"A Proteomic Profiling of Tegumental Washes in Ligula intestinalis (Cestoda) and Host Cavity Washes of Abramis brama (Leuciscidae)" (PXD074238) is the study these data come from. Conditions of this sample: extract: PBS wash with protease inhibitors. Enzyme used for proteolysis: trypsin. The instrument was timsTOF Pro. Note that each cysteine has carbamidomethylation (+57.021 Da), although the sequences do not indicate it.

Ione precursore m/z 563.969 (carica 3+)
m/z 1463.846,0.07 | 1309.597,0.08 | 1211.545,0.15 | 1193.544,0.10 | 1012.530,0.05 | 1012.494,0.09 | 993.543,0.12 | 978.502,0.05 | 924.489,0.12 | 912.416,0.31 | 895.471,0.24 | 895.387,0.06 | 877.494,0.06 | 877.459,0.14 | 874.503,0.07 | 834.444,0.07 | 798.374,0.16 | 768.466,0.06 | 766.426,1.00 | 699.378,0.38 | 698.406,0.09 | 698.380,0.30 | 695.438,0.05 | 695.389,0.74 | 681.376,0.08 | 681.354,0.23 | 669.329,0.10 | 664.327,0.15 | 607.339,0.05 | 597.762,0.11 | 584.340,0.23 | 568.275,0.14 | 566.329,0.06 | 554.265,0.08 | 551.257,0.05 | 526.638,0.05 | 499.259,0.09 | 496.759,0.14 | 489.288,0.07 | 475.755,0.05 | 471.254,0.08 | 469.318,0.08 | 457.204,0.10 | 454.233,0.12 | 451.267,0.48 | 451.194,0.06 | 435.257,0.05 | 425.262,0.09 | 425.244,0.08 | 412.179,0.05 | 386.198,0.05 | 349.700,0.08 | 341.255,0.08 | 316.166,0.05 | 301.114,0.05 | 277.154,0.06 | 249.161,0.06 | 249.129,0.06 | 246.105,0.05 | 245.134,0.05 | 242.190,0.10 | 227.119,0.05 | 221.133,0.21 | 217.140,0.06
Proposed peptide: LKVQDNPEAMIYLR (confidence 99%)
Modified residues: none
Calculated monoisotopic mass: 1688.8920 Da
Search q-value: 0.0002
Precursor neutral mass: 1688.885 Da
Annotation:
766.43: y6
695.39: y5
451.27: y3
698.38: b6
895.47: y7
584.34: b5
681.35: b6-NH3
877.46: y7-H2O
496.76: y8(2+)
924.49: b8
454.23: b8-NH3(2+)
242.19: b2
457.20: int. VQDN
341.26: b3
471.25: int. KVQD
349.70: b6(2+)
469.32: b4
249.16: int. IY-CO
277.15: int. IY
566.33: b5-H2O
978.50: b9-NH3